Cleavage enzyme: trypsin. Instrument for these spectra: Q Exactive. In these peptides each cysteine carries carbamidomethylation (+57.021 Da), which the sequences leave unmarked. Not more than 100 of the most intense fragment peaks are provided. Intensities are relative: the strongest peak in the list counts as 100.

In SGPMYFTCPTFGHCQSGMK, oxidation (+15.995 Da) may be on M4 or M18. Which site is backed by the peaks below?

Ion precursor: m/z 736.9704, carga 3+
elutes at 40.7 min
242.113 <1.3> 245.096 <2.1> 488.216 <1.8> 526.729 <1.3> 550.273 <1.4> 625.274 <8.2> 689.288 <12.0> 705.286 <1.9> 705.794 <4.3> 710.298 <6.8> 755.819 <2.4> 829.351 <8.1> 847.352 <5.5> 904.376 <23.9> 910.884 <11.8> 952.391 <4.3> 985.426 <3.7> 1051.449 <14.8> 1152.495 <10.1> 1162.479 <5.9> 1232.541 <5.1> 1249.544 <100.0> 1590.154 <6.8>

M4 bears the modification, and the peptide is SGPM[Oxidation]YFTCPTFGHCQSGMK. Evidence: y8+ at 904.376, y9+ at 1051.449 and y11+ at 1249.544. Fits M4. Does not fit M18.

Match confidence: 99%
Labelled peaks: 242.113 b3+, 245.096 internal PM[Oxidation], 488.216 b5-CH4SO+, 550.273 y5+, 625.274 y11++, 705.286 y12++, 710.298 y6+, 755.819 y13++, 829.351 y14++, 847.352 y7+, 904.376 y8+, 910.884 y15++, 1051.449 y9+, 1152.495 y10+, 1232.541 y11-NH3+, 1249.544 y11+